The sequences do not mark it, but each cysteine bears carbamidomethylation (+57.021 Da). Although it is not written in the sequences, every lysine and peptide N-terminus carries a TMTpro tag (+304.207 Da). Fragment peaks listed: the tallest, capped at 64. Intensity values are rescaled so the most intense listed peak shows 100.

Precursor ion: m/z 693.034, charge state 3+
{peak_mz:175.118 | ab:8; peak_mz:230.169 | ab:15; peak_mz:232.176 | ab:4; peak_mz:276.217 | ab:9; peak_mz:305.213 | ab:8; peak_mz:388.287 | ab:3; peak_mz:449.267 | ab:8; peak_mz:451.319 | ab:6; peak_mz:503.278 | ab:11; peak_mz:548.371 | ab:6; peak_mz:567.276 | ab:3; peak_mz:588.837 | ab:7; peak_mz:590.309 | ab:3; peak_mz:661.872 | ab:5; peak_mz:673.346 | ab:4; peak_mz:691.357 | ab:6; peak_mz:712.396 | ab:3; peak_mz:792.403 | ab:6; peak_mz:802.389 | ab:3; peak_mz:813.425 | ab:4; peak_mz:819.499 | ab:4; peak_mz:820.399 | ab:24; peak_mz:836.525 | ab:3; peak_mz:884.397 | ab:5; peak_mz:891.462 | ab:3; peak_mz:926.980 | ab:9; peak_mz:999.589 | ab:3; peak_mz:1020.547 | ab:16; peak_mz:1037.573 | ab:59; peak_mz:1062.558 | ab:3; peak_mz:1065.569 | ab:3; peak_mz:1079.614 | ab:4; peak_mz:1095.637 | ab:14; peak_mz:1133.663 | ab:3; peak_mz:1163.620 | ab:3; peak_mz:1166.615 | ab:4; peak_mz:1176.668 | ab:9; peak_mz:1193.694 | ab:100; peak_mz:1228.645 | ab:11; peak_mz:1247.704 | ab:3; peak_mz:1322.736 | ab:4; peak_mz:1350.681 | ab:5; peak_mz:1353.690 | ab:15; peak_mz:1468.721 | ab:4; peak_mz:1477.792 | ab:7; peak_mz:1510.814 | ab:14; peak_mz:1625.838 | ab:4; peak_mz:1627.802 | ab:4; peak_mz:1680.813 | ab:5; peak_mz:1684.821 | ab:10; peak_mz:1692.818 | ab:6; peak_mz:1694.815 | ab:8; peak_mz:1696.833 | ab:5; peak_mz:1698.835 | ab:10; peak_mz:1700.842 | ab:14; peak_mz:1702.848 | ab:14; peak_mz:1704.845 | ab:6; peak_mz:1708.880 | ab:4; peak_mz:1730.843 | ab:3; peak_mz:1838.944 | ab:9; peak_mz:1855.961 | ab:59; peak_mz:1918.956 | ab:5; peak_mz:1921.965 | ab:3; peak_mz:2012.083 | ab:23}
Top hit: M[Oxidation]DSTEPPYSQKR[Methyl]
Reliability: 35%
Neutral mass: 2076.080 Da
Peak labels: 305.213 is cleaved tag; 503.278 is b2-64; 567.276 is b2; 588.837 is y7-17(2+); 590.309 is b3-64; 661.872 is y8(2+); 691.357 is b4-64; 712.396 is y9(2+); 813.425 is y11(2+); 819.499 is y4-17; 820.399 is b5-64; 836.525 is y4; 884.397 is b5; 999.589 is y5; 1079.614 is y6-17; 1176.668 is y7-17; 1193.694 is y7; 1322.736 is y8; 1510.814 is y10; 1625.838 is y11

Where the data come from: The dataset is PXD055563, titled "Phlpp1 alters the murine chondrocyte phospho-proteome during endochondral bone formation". Source species: Mus musculus. Experimental condition: material: chondrocytes; extract: total protein (unenriched); fraction: 03. Digestion of the proteins employed trypsin. Mass spectrometer used: Orbitrap Fusion Lumos.